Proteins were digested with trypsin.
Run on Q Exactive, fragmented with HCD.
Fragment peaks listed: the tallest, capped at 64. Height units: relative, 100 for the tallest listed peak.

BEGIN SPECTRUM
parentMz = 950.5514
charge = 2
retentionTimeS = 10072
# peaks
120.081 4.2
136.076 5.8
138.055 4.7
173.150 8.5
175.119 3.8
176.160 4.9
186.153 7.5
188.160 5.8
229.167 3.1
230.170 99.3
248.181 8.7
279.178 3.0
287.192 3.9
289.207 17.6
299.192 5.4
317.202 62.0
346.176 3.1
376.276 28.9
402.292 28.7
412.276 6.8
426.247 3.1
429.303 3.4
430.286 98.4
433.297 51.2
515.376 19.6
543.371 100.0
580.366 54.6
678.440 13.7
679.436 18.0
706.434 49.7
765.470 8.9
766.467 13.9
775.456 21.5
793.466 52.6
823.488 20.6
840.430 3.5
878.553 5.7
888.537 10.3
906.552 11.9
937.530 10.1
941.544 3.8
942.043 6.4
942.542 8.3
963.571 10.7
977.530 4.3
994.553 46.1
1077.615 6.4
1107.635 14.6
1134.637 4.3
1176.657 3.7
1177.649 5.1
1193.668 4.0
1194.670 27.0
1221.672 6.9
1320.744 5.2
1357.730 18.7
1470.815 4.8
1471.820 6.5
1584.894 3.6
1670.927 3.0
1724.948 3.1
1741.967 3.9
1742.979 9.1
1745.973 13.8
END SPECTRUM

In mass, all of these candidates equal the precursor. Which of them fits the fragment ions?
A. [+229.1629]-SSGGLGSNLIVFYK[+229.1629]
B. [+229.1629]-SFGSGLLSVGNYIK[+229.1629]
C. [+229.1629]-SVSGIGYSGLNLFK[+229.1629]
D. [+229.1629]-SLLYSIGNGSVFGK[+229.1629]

Selected: D, [+229.1629]-SLLYSIGNGSVFGK[+229.1629]. In terms of matched b and y ions, the counts are 2 for A, 6 for B, 2 for C and 23 for D.

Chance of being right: 99%
Assignments:
- 120.081: imm F
- 136.076: imm Y
- 230.170: tag ion
- 289.207: a1
- 317.202: b1
- 376.276: y1
- 402.292: a2
- 412.276: b2-H2O
- 430.286: b2
- 433.297: y2
- 515.376: a3
- 543.371: b3
- 580.366: y3
- 678.440: a4
- 679.436: y4
- 706.434: b4
- 765.470: a5
- 766.467: y5
- 775.456: b5-H2O
- 793.466: b5
- 823.488: y6
- 878.553: a6
- 888.537: b6-H2O
- 906.552: b6
- 937.530: y7
- 941.544: prec-H2O++
- 942.043: prec-NH3++
- 942.542: prec-NH3++ 13C
- 963.571: b7
- 977.530: y8-NH3
- 994.553: y8
- 1077.615: b8
- 1107.635: y9
- 1134.637: b9
- 1176.657: y10-H2O
- 1177.649: y10-NH3
- 1193.668: a10
- 1194.670: y10
- 1221.672: b10
- 1320.744: b11
- 1357.730: y11
- 1470.815: y12
- 1471.820: y12 13C